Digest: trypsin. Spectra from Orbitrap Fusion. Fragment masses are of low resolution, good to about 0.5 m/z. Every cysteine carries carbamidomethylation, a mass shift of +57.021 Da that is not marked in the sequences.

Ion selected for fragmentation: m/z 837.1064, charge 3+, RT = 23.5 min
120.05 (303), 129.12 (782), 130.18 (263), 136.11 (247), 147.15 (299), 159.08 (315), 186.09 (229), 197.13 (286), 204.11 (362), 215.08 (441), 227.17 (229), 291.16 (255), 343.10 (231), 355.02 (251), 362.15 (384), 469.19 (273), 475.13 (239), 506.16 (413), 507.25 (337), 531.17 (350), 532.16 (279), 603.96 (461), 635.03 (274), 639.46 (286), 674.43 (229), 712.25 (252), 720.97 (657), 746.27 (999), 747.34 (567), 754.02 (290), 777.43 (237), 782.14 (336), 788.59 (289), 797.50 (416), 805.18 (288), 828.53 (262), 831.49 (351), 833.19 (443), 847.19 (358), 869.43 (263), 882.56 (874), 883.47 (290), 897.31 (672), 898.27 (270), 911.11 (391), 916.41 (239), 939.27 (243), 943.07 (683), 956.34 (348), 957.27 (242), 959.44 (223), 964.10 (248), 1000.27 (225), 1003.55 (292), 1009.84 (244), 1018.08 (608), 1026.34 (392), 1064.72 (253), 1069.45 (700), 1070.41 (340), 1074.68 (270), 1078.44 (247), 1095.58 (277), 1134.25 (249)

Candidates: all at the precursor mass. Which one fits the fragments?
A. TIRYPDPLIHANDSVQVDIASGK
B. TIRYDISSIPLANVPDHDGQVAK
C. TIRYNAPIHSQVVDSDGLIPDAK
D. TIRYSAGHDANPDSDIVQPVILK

A, that is, TIRYPDPLIHANDSVQVDIASGK. In terms of matched b and y ions, the counts are 23 for A, 8 for B, 7 for C and 6 for D.

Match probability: 99%
Fragment matches:
129.12  y1-H2O
136.11  Imm-Y
147.15  y1
186.09  y2-H2O or b3 2+
197.13  b2-H2O
204.11  y2
215.08  b2
291.16  y3
343.10  a3
362.15  y4
475.13  y5
603.96  b10 2+
639.46  b11 2+
720.97  y14 2+
746.27  b6
747.34  b6 isotope
754.02  b13 2+
777.43  y15 2+
788.59  b22 3+ or b14-H2O 2+
797.50  b14 2+
847.19  b15 2+
882.56  y17 2+
911.11  b16 2+
916.41  y9
956.34  b8
957.27  b8 isotope
1003.55  y10
1018.08  b18 2+
1069.45  b9
1070.41  b9 isotope
1074.68  b19 2+